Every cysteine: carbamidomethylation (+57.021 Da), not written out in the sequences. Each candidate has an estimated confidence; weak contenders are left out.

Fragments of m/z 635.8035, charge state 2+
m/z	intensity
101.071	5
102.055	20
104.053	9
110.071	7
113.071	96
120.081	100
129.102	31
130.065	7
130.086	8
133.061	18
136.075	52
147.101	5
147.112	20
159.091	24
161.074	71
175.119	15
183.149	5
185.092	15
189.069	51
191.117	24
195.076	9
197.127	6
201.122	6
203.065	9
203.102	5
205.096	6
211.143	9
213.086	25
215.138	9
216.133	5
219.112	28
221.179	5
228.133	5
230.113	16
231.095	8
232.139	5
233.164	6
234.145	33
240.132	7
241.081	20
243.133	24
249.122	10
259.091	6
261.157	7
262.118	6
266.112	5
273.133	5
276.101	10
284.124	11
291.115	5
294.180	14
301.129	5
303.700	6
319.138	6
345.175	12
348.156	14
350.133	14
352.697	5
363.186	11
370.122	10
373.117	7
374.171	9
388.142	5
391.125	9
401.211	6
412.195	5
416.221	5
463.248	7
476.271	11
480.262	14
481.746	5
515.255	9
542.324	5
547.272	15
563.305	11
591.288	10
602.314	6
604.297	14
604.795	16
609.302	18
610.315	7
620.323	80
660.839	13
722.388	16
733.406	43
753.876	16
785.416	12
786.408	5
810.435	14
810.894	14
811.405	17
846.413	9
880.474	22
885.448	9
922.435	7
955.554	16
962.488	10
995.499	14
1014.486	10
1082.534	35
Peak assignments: 147.112 y1 +K, 234.145 y2 +S, 363.186 y3 +E, 476.271 y4 +L, 563.305 y5 +S, 620.323 y6 +G, 733.406 y7 +L, 880.474 y8 +F, 995.499 y9 +D, 1082.534 y10 +S, 189.069 b2 +GM, 276.101 b3 +S, 391.125 b4 +D, 129.102 y1-18, 130.086 y1-17, 216.133 y2-18, 345.175 y3-18, 602.314 y6-18, 373.117 b4-18, 161.074 a2, 350.133 SDF internal, 102.055 imm(E), 104.053 imm(M), 120.081 imm(F)
Best candidate: GMSDFLGSLESK
Conf.: 0.99
Close rivals: n/a
Modifications: none
Mass error: +1.1 ppm
Intensity explained: 41%
Backbone bonds with an ion: 10 of 11
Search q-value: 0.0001
Precursor neutral mass: 1269.592 Da
Order taken from the database: G1-M2
Probably mixed in: EEEYIEWFK/2 at m/z 636.79, with 259.091 b2, 294.180 y2, 480.262 y3, 609.302 y4, 722.388 y5, 885.448 y6, 1014.486 y7

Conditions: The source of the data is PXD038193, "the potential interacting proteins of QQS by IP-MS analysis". Sample source (organism): Arabidopsis thaliana. The sample: material: anthers; time: flower stage 12-15; genotype: wild type; extract: anti-FLAG immunoprecipitation. Protease: trypsin. Instrument used: LTQ. Fragmentation used: HCD.